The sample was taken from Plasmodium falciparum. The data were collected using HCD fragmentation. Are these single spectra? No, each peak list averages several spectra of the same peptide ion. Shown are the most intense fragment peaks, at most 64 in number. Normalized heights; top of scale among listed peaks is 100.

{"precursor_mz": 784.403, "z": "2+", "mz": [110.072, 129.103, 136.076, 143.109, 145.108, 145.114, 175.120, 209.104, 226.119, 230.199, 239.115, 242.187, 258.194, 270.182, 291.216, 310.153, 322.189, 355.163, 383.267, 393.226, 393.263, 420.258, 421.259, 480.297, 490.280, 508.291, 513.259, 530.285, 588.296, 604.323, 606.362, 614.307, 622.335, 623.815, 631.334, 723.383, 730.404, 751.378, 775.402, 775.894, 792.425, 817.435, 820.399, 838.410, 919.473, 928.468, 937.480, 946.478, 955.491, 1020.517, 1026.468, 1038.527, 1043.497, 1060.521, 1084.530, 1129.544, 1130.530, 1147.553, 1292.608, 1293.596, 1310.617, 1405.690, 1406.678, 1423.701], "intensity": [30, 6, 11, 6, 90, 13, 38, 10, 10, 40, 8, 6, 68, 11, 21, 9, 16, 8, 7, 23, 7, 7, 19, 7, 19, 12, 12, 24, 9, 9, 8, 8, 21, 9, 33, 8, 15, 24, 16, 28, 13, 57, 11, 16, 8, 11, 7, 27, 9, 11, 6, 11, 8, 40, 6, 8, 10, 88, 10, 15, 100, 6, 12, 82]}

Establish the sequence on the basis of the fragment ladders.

Charge 2+ and m/z 784.403 put the neutral mass of the precursor at 1566.791 Da.

From a start of water plus a proton (19.018), the y ions read from the C-terminal end:
y1 175.120: +156.102 = R
y2 322.189: +147.069 = F
y3 393.226: +71.037 = A
y4 530.285: +137.059 = H
y5 631.334: +101.049 = T
y6 730.404: +99.070 = V
y7 817.435: +87.031 = S
y8 946.478: +129.043 = E
y9 1060.521: +114.043 = N
y10 1147.553: +87.032 = S
y11 1310.617: +163.064 = Y
End of the y ladder to MH+: 257.18 = L/I with the terminal +144.10

The b ions, taken from the N-terminus, build up from a proton (1.007):
b1 258.194: +257.187 = L/I with the terminal +144.10
b2 421.259: +163.065 = Y
b3 508.291: +87.032 = S
b4 622.335: +114.044 = N
b5 751.378: +129.043 = E
b6 838.410: +87.032 = S
b7 937.480: +99.070 = V
b8 1038.527: +101.047 = T

This spectrum was matched to [iTRAQ4plex]-LYSNESVTHAFR, which has a computed mass of 1566.791 Da. Telling L from I takes more than these masses.

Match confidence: 0.99
Identified fragments: 110.072 (immonium H); 136.076 (immonium Y); 145.108 (intact tag); 175.120 (y1); 209.104 (HA internal); 230.199 (a1); 239.115 (TH internal); 258.194 (b1); 310.153 (THA internal); 322.189 (y2); 393.226 (y3); 393.263 (a2); 421.259 (b2); 480.297 (a3); 490.280 (b3-H2O); 508.291 (b3); 513.259 (y4-NH3); 530.285 (y4); 588.296 (b9(2+)); 604.323 (b4-H2O); 614.307 (y5-NH3); 622.335 (b4); 623.815 (b10(2+)); 631.334 (y5); 723.383 (a5); 730.404 (y6); 751.378 (b5); 775.402 (precursor-H2O(2+)); 775.894 (precursor-NH3(2+)); 817.435 (y7); 820.399 (b6-H2O); 838.410 (b6); 919.473 (b7-H2O); 928.468 (y8-H2O); 937.480 (b7); 946.478 (y8); 1020.517 (b8-H2O); 1038.527 (b8); 1043.497 (y9-NH3); 1060.521 (y9); 1129.544 (y10-H2O); 1130.530 (y10-NH3); 1147.553 (y10); 1292.608 (y11-H2O); 1293.596 (y11-NH3); 1310.617 (y11)